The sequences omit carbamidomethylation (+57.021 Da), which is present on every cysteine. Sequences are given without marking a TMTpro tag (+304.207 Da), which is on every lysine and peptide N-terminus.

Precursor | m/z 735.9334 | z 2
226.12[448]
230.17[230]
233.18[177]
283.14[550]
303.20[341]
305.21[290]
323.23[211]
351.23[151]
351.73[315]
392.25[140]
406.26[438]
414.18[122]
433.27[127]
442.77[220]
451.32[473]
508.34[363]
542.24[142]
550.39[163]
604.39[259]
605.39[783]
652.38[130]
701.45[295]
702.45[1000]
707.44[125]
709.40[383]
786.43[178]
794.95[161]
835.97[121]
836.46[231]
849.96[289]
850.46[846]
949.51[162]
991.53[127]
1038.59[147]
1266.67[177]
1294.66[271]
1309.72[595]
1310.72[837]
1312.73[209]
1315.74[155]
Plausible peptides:
1) QAMLNASK, tentative, 50%
Measured neutral mass: 1469.852 Da
Peak identities: 451.32 y1, 305.21 whole tag, 1038.59 y7, 433.27 b1

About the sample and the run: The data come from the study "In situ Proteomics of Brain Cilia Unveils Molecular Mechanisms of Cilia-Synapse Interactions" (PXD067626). The sample was prepared from Mus musculus. Recorded for this sample: extract: streptavidin-enriched biotinylated proteins; fraction: fraction 9. Digestion of the proteins employed trypsin. The method of fragmentation was HCD.